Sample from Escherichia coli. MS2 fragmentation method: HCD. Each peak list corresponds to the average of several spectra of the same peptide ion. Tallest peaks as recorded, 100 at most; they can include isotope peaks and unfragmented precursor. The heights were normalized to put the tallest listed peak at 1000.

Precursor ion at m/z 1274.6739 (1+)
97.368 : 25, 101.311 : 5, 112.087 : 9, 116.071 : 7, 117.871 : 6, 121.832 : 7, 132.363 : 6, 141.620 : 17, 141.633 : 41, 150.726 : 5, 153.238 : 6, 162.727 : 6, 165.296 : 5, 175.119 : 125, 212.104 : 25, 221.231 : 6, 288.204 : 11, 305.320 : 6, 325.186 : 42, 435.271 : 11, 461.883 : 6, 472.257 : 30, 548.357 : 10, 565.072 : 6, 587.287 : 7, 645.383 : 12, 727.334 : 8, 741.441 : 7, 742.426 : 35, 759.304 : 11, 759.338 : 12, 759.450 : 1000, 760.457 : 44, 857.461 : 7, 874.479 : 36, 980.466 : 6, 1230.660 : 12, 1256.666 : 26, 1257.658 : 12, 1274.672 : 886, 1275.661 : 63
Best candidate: GTLEDPNLFIR
ID confidence: 99%
Chemical formula: C57H91N15O18; From protein: Chaperone protein HtpG (htpG, P0A6Z3); Species: Escherichia coli; Stretches of unproven order: G1-E4, P6-N7
Labelled peaks: 759.450 y6, 1274.672 p, 175.119 y1, 1275.661 p isotope, 760.457 y6 isotope, 325.186 int. PNL, 874.479 y7, 742.426 y6-NH3, 472.257 int. PNLF, 1256.666 p-H2O, 212.104 int. PN, 1257.658 p-H2O isotope, 435.271 y3, 288.204 y2, 548.357 y4, 112.087 imm(R-NH3), 727.334 b7, 857.461 y7-NH3